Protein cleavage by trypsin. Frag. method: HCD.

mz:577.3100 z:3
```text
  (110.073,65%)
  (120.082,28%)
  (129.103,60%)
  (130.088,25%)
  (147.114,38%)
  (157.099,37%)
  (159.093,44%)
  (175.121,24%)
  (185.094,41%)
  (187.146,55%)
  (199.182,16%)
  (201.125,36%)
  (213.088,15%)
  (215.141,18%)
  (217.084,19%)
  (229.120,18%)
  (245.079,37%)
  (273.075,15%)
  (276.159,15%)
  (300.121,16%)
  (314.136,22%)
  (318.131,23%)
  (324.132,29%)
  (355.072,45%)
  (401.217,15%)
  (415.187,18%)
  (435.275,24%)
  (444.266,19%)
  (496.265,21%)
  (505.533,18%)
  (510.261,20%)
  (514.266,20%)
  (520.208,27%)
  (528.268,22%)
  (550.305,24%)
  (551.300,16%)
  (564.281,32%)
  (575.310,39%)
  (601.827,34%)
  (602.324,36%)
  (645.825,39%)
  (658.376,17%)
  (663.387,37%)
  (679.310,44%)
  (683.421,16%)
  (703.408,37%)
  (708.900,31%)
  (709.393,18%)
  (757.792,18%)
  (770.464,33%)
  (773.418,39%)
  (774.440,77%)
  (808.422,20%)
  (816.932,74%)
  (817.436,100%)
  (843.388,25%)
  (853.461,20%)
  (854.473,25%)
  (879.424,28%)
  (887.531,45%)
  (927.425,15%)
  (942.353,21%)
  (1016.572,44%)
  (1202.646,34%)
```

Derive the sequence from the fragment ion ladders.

Charge 3+ and m/z 577.3100 put the neutral mass of the precursor at 1728.908 Da.

In the y series, reading runs from the C-terminus and begins at water plus a proton (19.018):
y1 147.114: +128.096 = K
y2 276.159: +129.045 = E
y? 575.310: +299.151 = a gap (could be L/I + W, in either order)
y? 703.408: +128.098 = K
y? 774.440: +71.032 = A
y? 887.531: +113.091 = L/I
y? 1016.572: +129.041 = E
y? 1202.646: +186.074 = W
What is left from the last y ion to MH+: 527.27 = an unread stretch

From the N-terminus, the b series, with one proton (1.007) as its origin:
b2 185.094: +184.087 = a gap (could be P + S, in either order)
b3 314.136: +129.042 = E
b4 415.187: +101.051 = T
b5 528.268: +113.081 = L/I
b7 843.388: +315.120 = a gap (could be E + W, in either order)

These singly charged ions give only part of the sequence: [gap 184.087]ETLWELAK[gap 299.151]EK. Each L may be isoleucine.

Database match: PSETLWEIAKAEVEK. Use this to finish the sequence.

PS weighs 184.085, for the gap of 184.087.
AEV weighs 299.148, for the gap of 299.151.
Its calculated mass is 1728.893 Da, and the precursor gives 1728.908.

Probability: 99%
Labelled peaks:
147.114 → y1+ +K
276.159 → y2+ +E
575.310 → y5+ +AEV
703.408 → y6+ +K
774.440 → y7+ +A
887.531 → y8+ +I
444.266 → y8++
1016.572 → y9+ +E
1202.646 → y10+ +W
601.827 → y10++
658.376 → y11++ +L
708.900 → y12++ +T
773.418 → y13++ +E
816.932 → y14++ +S
185.094 → b2+ +PS
314.136 → b3+ +E
415.187 → b4+ +T
528.268 → b5+ +L
843.388 → b7+ +WE
129.103 → y1-H2O+
130.088 → y1-NH3+
808.422 → y14-NH3++
510.261 → b5-H2O+
157.099 → a2+
187.146 → TL-CO internal
201.125 → EV-CO internal
215.141 → TL internal
217.084 → SE internal
229.120 → EV internal
300.121 → SET-H2O internal
318.131 → SET internal
159.093 → imm W
602.324 → y10++ isotope
817.436 → y14++ isotope